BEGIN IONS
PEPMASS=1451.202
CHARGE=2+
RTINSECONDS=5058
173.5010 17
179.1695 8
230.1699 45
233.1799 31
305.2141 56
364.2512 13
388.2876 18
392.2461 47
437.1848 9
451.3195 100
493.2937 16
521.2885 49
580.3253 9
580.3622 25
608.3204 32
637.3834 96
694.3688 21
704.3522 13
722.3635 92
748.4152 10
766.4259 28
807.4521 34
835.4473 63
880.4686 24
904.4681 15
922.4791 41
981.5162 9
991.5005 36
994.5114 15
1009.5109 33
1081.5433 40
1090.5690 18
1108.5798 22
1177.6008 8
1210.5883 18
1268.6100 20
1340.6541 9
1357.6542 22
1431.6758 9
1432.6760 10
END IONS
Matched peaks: y1 +K[+304.2071] at 451.32, y2 +E at 580.36, y3 +G at 637.38, y4 +E at 766.43, y5 +N at 880.47, y6 +N at 994.51, y7 +S at 1081.54, y8 +E at 1210.59, y9 +F at 1357.65, b1 +[+304.2071]-S at 392.25, b2 +E at 521.29, b3 +S at 608.32, b4 +N at 722.36, b5 +L at 835.45, b6 +S at 922.48, b7 +S at 1009.51, b8 +V at 1108.58, b9 +C[+57.0215] at 1268.61, b10 +Y at 1431.68, y4-H2O at 748.42, b4-H2O at 704.35, b6-H2O at 904.47, b7-H2O at 991.50, b8-H2O at 1090.57, a1 at 364.25, a2 at 493.29, a3 at 580.33, a4 at 694.37, a5 at 807.45, a7 at 981.52, internal C[+57.0215]YI at 437.18, cleaved tag at 305.21, b10 isotope at 1432.68
Best candidate: [+304.2071]-SESNLSSVC[+57.0215]YIFESNNEGEK[+304.2071], probability 99%
Modified residues: a TMTpro tag on the N-terminus, carbamidomethylation on C9 and a TMTpro tag on K20 | Explained intensity: 89% | Cleavages seen: 19 of 19 | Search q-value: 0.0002 | Protein's organism: Rattus norvegicus | Measured neutral mass: 2900.389 Da | Residues the ladder does not order: none

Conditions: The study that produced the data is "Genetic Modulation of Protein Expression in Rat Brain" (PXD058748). Sample species: Rattus norvegicus. Experimental condition: material: whole brain. Protease for the digest: trypsin. For these measurements the instrument was Orbitrap Fusion and fragmentation was done by HCD.